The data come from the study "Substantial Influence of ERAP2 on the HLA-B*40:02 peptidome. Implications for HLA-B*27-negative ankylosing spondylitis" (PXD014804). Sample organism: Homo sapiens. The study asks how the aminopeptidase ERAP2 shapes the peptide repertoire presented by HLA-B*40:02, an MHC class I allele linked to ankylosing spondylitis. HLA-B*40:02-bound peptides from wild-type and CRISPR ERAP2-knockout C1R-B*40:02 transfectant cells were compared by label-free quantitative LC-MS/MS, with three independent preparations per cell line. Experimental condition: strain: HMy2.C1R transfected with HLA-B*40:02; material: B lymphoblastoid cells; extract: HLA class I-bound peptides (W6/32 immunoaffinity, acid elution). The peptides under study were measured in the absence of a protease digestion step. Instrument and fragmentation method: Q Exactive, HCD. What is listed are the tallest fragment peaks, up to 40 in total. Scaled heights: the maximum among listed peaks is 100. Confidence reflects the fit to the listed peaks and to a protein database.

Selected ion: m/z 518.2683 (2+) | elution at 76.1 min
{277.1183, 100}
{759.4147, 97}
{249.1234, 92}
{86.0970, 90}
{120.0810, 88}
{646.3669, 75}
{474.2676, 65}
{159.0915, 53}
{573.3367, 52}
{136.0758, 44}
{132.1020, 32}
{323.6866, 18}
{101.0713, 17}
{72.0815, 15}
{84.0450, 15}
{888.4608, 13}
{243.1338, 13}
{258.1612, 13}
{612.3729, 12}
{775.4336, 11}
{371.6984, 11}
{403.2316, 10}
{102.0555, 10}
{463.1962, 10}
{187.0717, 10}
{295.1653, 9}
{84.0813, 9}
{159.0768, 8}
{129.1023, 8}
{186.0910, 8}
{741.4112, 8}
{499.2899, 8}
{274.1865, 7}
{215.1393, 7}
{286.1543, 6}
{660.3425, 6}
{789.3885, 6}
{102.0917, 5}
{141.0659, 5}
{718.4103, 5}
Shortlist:
- FEWVAERV 0.99
Mods: none
Formula: C49H70N12O13
Monoisotopic mass: 1034.5185 Da
Mass error: +3.4 ppm
Explained intensity: 62%
Bonds covered: 6 of 7
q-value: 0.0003
Source protein: Bifunctional phosphoribosylaminoimidazole carboxylase/phosphoribosylaminoimidazole succinocarboxamide synthetase (PAICS, P22234)
Measured neutral mass: 1034.522 Da
Order not fixed by the main ion series: R7-V8
Peaks accounted for:
{277.1183, 100} = b2
{759.4147, 97} = y6
{249.1234, 92} = a2
{86.0970, 90} = unknown
{120.0810, 88} = imm. F
{646.3669, 75} = unknown
{474.2676, 65} = y4
{159.0915, 53} = imm. W
{573.3367, 52} = y5
{136.0758, 44} = unknown
{132.1020, 32} = unknown
{323.6866, 18} = unknown
{101.0713, 17} = unknown
{72.0815, 15} = imm. V
{84.0450, 15} = imm. E-H2O
{888.4608, 13} = y7
{243.1338, 13} = unknown
{258.1612, 13} = int(WV-CO)
{612.3729, 12} = unknown
{775.4336, 11} = unknown
{371.6984, 11} = y6-NH3(2+)
{403.2316, 10} = y3
{102.0555, 10} = imm. E
{463.1962, 10} = b3
{187.0717, 10} = unknown
{295.1653, 9} = unknown
{84.0813, 9} = unknown
{159.0768, 8} = unknown
{129.1023, 8} = unknown
{186.0910, 8} = unknown
{741.4112, 8} = y6-H2O
{499.2899, 8} = unknown
{274.1865, 7} = y2
{215.1393, 7} = unknown
{286.1543, 6} = int(WV)
{660.3425, 6} = unknown
{789.3885, 6} = unknown
{102.0917, 5} = unknown
{141.0659, 5} = unknown
{718.4103, 5} = unknown